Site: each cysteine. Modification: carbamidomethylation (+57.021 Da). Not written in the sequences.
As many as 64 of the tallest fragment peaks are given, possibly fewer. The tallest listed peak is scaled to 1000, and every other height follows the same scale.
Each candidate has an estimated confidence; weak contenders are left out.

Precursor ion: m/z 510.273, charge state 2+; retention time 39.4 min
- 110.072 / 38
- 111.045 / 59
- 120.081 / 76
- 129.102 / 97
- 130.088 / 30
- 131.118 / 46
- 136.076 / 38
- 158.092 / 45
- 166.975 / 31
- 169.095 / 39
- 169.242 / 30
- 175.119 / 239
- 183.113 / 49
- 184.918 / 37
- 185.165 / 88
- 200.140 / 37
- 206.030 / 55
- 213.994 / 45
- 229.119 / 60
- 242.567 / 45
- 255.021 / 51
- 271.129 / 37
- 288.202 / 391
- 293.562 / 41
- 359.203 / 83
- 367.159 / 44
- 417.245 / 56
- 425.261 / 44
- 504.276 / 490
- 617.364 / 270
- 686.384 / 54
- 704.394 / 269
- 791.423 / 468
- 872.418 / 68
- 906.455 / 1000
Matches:
1. IN[+0.9840]SSLSELR (99%)
PTMs: deamidation on N2 | Source protein: Hairy/enhancer-of-split related with YRPW motif-like protein (HEYL, Q9NQ87) | Residues: 59-67 | Order not shown by the fragments: none
Assignments:
| m/z | ion |
|---|---|
| 158.092 | y1-NH3 |
| 175.119 | y1 |
| 229.119 | b2 |
| 288.202 | y2 |
| 417.245 | y3 |
| 504.276 | y4 |
| 617.364 | y5 |
| 686.384 | y6-H2O |
| 704.394 | y6 |
| 791.423 | y7 |
| 906.455 | y8 |

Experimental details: Source species: Homo sapiens. The digestion used trypsin. The experiment used HCD for fragmentation.